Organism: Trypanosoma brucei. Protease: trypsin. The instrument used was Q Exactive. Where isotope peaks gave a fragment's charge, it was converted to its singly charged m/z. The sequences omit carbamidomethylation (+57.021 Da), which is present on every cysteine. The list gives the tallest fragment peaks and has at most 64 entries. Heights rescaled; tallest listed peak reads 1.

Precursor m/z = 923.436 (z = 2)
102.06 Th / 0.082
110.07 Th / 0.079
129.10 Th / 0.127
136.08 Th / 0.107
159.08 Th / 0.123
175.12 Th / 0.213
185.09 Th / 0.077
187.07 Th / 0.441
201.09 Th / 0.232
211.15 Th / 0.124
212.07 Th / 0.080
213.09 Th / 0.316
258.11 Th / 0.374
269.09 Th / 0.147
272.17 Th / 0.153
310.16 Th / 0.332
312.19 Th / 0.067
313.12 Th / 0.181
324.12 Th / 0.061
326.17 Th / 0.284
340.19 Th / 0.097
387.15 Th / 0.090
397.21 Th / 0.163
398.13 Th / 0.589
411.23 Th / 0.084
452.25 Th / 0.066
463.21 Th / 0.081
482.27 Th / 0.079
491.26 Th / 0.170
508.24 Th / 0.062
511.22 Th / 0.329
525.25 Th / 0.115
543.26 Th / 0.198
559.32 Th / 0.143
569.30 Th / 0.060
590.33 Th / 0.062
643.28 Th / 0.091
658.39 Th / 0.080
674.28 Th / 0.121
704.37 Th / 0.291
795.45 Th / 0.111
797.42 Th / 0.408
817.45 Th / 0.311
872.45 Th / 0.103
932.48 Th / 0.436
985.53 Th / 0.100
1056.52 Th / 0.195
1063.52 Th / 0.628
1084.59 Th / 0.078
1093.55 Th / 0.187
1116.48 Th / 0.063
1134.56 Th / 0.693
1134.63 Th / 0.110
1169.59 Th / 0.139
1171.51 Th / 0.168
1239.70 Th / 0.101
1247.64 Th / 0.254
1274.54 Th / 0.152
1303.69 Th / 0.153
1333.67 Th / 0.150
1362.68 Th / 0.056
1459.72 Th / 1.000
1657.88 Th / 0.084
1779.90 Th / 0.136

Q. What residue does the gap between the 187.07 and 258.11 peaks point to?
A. The match is alanine (A): gap 71.04, residue mass 71.04.

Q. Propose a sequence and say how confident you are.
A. GEAEPDLAMDINVNTTR
Est. probability: 99%

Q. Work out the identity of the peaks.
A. immonium E at 102.06; a(2) at 159.08; y(1) at 175.12; int. PD-CO at 185.09; b(2) at 187.07; int. EA at 201.09; int. PD at 213.09; b(3) at 258.11; int. PDL at 326.17; b(4) at 387.15; int. PDLA at 397.21; y(4) at 491.26; y(5) at 590.33; int. PDLAMD at 643.28; y(6) at 704.37; y(7) at 817.45; y(8) at 932.48; y(9) at 1063.52; y(10) at 1134.56; y(11) at 1247.64; y(12) at 1362.68; y(13) at 1459.72

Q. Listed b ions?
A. b2, b3 and b4.

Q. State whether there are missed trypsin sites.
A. Zero missed sites.